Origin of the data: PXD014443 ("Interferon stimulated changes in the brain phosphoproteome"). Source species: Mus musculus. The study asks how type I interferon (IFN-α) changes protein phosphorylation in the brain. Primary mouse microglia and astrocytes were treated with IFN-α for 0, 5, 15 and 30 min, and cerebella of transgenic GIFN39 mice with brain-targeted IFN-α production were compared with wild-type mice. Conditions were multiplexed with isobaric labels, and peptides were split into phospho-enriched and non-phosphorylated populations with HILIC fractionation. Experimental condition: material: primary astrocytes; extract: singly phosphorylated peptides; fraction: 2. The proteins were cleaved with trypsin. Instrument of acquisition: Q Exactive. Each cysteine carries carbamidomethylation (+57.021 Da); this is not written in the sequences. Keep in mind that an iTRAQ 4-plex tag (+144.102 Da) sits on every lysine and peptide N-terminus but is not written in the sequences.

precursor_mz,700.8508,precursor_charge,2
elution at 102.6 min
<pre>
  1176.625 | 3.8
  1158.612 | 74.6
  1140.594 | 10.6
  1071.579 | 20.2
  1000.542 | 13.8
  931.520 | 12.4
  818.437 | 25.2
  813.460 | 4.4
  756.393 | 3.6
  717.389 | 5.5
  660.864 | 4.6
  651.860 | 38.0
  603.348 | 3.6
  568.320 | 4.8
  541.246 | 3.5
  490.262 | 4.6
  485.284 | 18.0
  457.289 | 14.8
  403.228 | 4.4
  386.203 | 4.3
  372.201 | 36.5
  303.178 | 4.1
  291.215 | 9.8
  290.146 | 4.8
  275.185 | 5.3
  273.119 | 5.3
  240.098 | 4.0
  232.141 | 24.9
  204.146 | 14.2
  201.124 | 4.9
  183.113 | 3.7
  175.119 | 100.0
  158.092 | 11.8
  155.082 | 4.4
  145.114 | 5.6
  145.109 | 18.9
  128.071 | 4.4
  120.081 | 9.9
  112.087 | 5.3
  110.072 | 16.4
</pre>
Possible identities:
  SAS[Phospho]ITNLSLDR - 99%
Theoretical neutral mass: 1399.6830 Da | Precursor error: +2.9 ppm | Intensity explained: 70% | Backbone bonds with an ion: 10 of 10 | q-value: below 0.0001 | Source protein: 1-phosphatidylinositol 3-phosphate 5-kinase (Pikfyve, Q9Z1T6) | Taxon: Mus musculus | Observed mass: 1399.687 Da
Assigned peaks:
imm. R-NH3 112.087
intact tag 145.109
y1-NH3 158.092
y1 175.119
internal-LS-H2O 183.113
internal-LS 201.124
a1 204.146
b1 232.141
y2-NH3 273.119
a2 275.185
y2 290.146
b2 303.178
b3-H3PO4 372.201
y3-NH3 386.203
y3 403.228
b4-H3PO4 485.284
y4 490.262
y9-NH3²⁺ 541.246
y5 603.348
precursor-H3PO4²⁺ 651.860
y6 717.389
b7-H3PO4 813.460
y7 818.437
y8 931.520
y9-H3PO4 1000.542
y10-H3PO4 1071.579